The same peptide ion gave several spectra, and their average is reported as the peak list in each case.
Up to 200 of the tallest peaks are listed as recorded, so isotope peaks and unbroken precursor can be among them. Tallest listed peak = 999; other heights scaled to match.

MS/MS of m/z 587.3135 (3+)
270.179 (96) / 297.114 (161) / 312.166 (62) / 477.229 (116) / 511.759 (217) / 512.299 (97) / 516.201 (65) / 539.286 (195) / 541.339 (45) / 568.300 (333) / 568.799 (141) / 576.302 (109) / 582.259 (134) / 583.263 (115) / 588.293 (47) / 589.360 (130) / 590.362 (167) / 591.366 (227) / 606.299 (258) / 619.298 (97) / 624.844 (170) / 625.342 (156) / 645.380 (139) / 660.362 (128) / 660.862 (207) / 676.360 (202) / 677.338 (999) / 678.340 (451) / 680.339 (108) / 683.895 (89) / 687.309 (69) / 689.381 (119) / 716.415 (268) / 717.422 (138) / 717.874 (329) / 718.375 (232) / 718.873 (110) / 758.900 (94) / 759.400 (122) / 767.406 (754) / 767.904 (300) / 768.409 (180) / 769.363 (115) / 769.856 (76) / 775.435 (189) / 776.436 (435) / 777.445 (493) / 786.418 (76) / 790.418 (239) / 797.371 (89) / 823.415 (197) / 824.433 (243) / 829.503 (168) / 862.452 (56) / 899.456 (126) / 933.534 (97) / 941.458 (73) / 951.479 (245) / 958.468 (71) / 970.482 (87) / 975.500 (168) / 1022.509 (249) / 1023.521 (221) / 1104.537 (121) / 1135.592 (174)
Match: GVILC(cam)IENALADSGVTK - 0.90
Explained intensity: 32% | Bond coverage: 8 of 16 | Order taken from the database: V2-I3, L4-I6, D12-K17
Marked peaks:
270.179	b3+
568.300	y16+++
606.299	y6+
677.338	y7+
678.340	y7+ isotope
767.406	b7-H2O+
768.409	b7-H2O+ isotope
790.418	y8+
899.456	b8+
958.468	y10-NH3+
970.482	b9+
975.500	y10+
1104.537	y11+

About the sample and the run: Material from Zea mays was analysed. Ions fragmented via CID.